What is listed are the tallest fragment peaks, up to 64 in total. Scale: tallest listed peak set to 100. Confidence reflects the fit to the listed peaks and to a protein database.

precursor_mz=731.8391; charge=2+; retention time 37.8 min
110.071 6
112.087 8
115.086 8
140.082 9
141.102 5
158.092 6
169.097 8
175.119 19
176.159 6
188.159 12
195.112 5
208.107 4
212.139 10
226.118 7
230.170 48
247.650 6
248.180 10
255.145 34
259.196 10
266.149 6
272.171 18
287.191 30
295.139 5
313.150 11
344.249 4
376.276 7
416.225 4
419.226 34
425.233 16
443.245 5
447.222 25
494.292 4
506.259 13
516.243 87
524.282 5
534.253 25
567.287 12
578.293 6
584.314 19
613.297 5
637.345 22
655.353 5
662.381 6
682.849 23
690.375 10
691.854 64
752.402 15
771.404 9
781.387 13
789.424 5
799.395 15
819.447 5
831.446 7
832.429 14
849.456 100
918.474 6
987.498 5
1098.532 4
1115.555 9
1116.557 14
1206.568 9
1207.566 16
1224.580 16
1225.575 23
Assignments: 112.087 imm(R-NH3), 141.102 int PA-CO, 158.092 y1-NH3, 169.097 int PA, 175.119 y1, 195.112 int PP, 226.118 int PAG, 230.170 intact tag, 255.145 y2-NH3, 259.196 a1, 266.149 int PPA, 272.171 y2, 287.191 b1, 313.150 int PAGS, 416.225 y4, 419.226 a2, 425.233 y9^2, 447.222 b2, 516.243 b3-H3PO4, 567.287 y6-NH3, 584.314 y6, 613.297 b4-H3PO4, 637.345 y7-H2O, 655.353 y7, 682.849 precursor-H3PO4^2, 752.402 y8, 781.387 b6-H3PO4, 831.446 y9-H2O, 832.429 y9-NH3, 849.456 y9, 918.474 y10-H3PO4
Peptide: (+229.16)-GC(+57.02)S(+79.97)PPAPAGSPR (99%)
Mods: a TMT 6/10/11-plex tag on the N-terminus, carbamidomethylation on C2 and phosphorylation on S3 | Elemental formula: C55[13C]4H97N17[15N]O21PS | Protein: Protein FAM117A (FAM117A, Q9C073) | Taxon: Homo sapiens | Measured neutral mass: 1461.664 Da | Order not shown by the fragments: P7-A8, G9-S10

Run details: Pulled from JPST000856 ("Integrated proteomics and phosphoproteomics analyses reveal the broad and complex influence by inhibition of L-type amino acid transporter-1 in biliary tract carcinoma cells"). Material from Homo sapiens was analysed. Sample details: strain: KKU-213; material: biliary tract cancer cells; extract: IMAC phosphopeptide enrichment. Cleavage enzyme: trypsin. MS used: Q Exactive.